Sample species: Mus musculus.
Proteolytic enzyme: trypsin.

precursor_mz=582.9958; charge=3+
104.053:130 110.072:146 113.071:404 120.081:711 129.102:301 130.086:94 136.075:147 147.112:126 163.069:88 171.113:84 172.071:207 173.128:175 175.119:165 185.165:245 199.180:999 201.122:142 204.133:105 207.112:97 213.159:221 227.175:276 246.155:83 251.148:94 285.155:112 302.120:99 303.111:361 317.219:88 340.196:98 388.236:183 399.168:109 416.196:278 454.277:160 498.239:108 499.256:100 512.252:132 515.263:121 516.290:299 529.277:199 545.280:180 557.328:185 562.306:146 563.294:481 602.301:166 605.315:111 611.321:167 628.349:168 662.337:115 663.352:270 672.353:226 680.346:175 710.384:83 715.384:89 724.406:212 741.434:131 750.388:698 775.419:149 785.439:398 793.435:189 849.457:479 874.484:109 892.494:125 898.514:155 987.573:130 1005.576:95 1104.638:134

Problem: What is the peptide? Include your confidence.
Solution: DLKVTDIIVSFQAAAR (99%)

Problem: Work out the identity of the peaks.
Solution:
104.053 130 ?
110.072 146 ?
113.071 404 ?
120.081 711 F immonium
129.102 301 ?
130.086 94 ?
136.075 147 ?
147.112 126 ?
163.069 88 ?
171.113 84 ?
172.071 207 ?
173.128 175 ?
175.119 165 y(1)
185.165 245 ?
199.180 999 ?
201.122 142 a(2)
204.133 105 ?
207.112 97 ?
213.159 221 ?
227.175 276 ?
246.155 83 y(2)
251.148 94 ?
285.155 112 ?
302.120 99 ?
303.111 361 ?
317.219 88 ?
340.196 98 ?
388.236 183 y(4)
399.168 109 ?
416.196 278 ?
454.277 160 ?
498.239 108 ?
499.256 100 y(5)-17
512.252 132 ?
515.263 121 ?
516.290 299 y(5)
529.277 199 ?
545.280 180 ?
557.328 185 b(5)
562.306 146 ?
563.294 481 ?
602.301 166 ?
605.315 111 ?
611.321 167 ?
628.349 168 ?
662.337 115 ?
663.352 270 y(6)
672.353 226 b(6)
680.346 175 ?
710.384 83 ?
715.384 89 ?
724.406 212 ?
741.434 131 ?
750.388 698 y(7)
775.419 149 ?
785.439 398 b(7)
793.435 189 ?
849.457 479 y(8)
874.484 109 ?
892.494 125 ?
898.514 155 b(8)
987.573 130 ?
1005.576 95 ?
1104.638 134 ?

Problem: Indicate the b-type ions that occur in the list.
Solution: b5, b6, b7 and b8.

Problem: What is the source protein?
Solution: Myosin-14 (Myh14, Q6URW6), residues 804 to 819.

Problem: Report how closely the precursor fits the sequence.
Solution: Calculated m/z: 582.9965; error: -1.2 ppm.

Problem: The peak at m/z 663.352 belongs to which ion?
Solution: At m/z 663.352: y(6), corresponding to the last 6 residues (FQAAAR), charge 1+.